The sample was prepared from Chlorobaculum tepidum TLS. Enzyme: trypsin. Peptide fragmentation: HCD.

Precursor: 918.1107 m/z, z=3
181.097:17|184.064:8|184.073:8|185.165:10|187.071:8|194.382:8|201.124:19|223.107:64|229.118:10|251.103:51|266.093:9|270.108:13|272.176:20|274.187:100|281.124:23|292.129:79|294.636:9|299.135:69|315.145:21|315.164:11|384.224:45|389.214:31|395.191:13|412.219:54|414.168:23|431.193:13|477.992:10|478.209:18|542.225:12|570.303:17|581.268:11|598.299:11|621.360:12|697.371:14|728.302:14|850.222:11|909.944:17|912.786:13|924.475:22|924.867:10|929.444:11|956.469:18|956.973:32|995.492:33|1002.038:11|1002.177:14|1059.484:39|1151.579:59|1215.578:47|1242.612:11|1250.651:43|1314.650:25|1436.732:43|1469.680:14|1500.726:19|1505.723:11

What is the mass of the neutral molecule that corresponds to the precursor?
Subtract 1.00728 from the m/z and multiply the result by 3: 2751.310 Da.

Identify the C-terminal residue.
Arginine, written R.

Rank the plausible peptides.
#1 SYYQWIPSNIWVGVGHM(ox)TIDDVR | 98%

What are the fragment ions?
274.187 (y2) | 389.214 (y3) | 1059.484 (y9) | 1215.578 (y11) | 1314.650 (y12) | 1500.726 (y13) | 956.469 (y17²⁺) | 251.103 (b2) | 414.168 (b3) | 542.225 (b4) | 728.302 (b5) | 995.492 (y9-CH4SO) | 1151.579 (y11-CH4SO) | 1250.651 (y12-CH4SO) | 1436.732 (y13-CH4SO) | 924.475 (y17-CH4SO²⁺) | 1242.612 (y21-H2O²⁺) | 223.107 (a2) | 281.124 (int(PSN-H2O)) | 299.135 (int(PSN)) | 315.164 (int(SNI)) | 412.219 (int(IPSN)) | 478.209 (int(YQW)) | 598.299 (int(PSNIW)) | 697.371 (int(PSNIWV)) | 956.973 (y17²⁺ 13C)

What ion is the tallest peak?
m/z 274.187 = y2; the last 2 residues (VR), charge 1+.

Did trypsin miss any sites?
There are none.

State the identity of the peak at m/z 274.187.
m/z 274.187 is y2: the last 2 residues (VR), charge 1+.

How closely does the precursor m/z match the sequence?
Error in ppm: -0.5 (calculated m/z 918.1111).